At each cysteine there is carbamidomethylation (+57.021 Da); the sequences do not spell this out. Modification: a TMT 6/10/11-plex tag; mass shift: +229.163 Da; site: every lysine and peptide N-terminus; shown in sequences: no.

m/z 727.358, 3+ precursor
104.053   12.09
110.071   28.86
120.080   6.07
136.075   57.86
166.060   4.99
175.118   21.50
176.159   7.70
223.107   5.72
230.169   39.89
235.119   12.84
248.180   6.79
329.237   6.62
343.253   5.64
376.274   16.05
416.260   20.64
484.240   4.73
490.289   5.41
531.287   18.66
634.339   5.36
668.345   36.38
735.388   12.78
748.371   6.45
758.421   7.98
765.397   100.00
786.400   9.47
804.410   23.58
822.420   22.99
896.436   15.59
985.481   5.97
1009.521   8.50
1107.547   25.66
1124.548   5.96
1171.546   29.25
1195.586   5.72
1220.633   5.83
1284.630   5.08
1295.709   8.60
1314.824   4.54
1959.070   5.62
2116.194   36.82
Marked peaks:
765.397	y6
136.075	Imm-Y
230.169	cleaved tag
668.345	y5
1171.546	b9
110.071	Imm-H
1107.547	b9-CH4SO
804.410	b6-H2O
822.420	b6
175.118	y1
416.260	y3
531.287	y4
896.436	y7
235.119	internal PH
735.388	b5
104.053	Imm-M
1009.521	y8
758.421	b6-CH4SO
748.371	y6-NH3
985.481	b7
1124.548	y9
1220.633	b10-CH4SO
1195.586	y10
343.253	b1
490.289	b2
634.339	b4
1284.630	b10
Best hit: LM(ox)SGTSYADLMPHDLQR (confidence 0.99)
PTMs: oxidation on M2; Molecular formula: C90[13C]4H151N24[15N]O30S2; Share of listed intensity explained: 82%; Backbone bonds with an ion: 14 of 16; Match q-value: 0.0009; Specificity: one end was not made by the enzyme

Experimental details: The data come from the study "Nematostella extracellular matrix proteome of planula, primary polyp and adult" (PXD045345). The sample was sourced from Nematostella vectensis. Sample details: material: decellularized mesoglea (extracellular matrix). Protease for the digest: trypsin. The data come from Q Exactive.